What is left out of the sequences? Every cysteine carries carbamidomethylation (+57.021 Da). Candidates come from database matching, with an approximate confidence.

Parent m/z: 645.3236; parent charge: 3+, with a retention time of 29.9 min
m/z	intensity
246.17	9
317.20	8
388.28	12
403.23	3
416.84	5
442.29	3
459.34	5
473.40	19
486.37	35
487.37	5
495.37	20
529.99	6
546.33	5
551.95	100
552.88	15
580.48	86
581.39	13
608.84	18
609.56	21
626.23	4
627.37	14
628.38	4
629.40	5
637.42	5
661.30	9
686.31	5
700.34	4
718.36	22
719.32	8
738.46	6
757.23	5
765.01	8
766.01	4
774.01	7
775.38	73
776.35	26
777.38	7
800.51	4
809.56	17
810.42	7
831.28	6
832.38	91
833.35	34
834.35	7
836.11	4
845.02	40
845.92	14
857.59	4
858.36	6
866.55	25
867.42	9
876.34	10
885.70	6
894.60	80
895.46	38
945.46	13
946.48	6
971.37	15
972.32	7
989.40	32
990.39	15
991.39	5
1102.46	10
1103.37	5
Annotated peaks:
551.95 b11^2
832.38 y10
580.48 y13^2 or b12^2
894.60 b20^2
775.38 y9
845.02 b19^2
486.37 b10-18^2
833.35 y10+i
989.40 b10
776.35 y9+i
866.55 y19^2
718.36 y8
495.37 b10^2
473.40 y11^2
608.84 b13^2
809.56 b18^2
990.39 b10+i
945.46 y11
388.28 y4
1102.46 b11
876.34 b9
661.30 y7
246.17 y2
765.01 b17-18^2
317.20 y3
719.32 y8+i
774.01 b17^2
946.48 y11+i
529.99 y12^2
858.36 b9-18
738.46 b16^2
459.34 y5
416.84 y10^2
637.42 b14^2
1103.37 b11+i
546.33 y6
800.51 b18-18^2
700.34 y8-18
442.29 y5-17
403.23 b4
Sequence: AMAESDAVTIIGGGDSAAAVK
Confidence: confident
Modifications: none | Share of listed intensity explained: 80% | Bond coverage: 14 of 20 | Protein match: Phosphoglycerate kinase (pgk, A0ABT5URA6) | Residues: 339-359 | Taxon: Eubacterium limosum | Residues whose order the peaks leave open: A1-M2, A3-E4, S5-T9

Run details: Species: Eubacterium limosum. Sample details: strain: ATCC 8486; genome: CP019962.1; material: cells; treatment: gamma-butyrobetaine as growth substrate; dose: 50 mM; medium: defined anaerobic low salt medium. The protease used was trypsin. Which instrument? Orbitrap Fusion. The fragment scans are low resolution (about ±0.5 m/z).